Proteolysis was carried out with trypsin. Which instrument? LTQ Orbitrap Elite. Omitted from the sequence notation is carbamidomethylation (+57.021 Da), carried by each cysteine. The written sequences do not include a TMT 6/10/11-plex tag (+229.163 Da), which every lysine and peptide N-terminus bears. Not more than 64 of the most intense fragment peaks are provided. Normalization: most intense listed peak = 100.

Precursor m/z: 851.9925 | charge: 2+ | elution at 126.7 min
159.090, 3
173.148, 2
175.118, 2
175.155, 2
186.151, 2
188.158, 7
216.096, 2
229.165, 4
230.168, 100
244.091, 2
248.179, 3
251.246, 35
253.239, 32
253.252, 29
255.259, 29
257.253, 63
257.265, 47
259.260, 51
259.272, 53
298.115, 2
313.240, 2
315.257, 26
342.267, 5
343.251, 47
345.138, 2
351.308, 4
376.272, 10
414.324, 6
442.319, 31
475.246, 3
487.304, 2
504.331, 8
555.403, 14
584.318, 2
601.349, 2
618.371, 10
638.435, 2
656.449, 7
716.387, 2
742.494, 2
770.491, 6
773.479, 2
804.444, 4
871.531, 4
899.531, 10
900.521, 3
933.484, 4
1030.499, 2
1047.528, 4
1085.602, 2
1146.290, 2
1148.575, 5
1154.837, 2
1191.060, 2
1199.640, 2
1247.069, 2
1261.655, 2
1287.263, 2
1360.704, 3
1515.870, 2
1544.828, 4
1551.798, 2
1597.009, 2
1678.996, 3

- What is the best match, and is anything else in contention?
  IVLTNEWNQK
Probability correct: 99%
Lower-ranked matches: none

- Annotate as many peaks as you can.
  imm. W 159.090; cleaved tag 230.168; a1+ 315.257; b1+ 343.251; int(TNE) 345.138; y1+ 376.272; a2+ 414.324; b2+ 442.319; y2-NH3+ 487.304; y2+ 504.331; b3+ 555.403; y3-NH3+ 601.349; y3+ 618.371; b4-H2O+ 638.435; b4+ 656.449; a5+ 742.494; b5+ 770.491; y4+ 804.444; a6+ 871.531; b6+ 899.531; y5+ 933.484; y6-NH3+ 1030.499; y6+ 1047.528; b7+ 1085.602; y7+ 1148.575; b8+ 1199.640; y8+ 1261.655

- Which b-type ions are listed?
  b1, b2, b3, b4, b5, b6, b7 and b8.

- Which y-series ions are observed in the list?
  y1, y2, y3, y4, y5, y6, y7 and y8.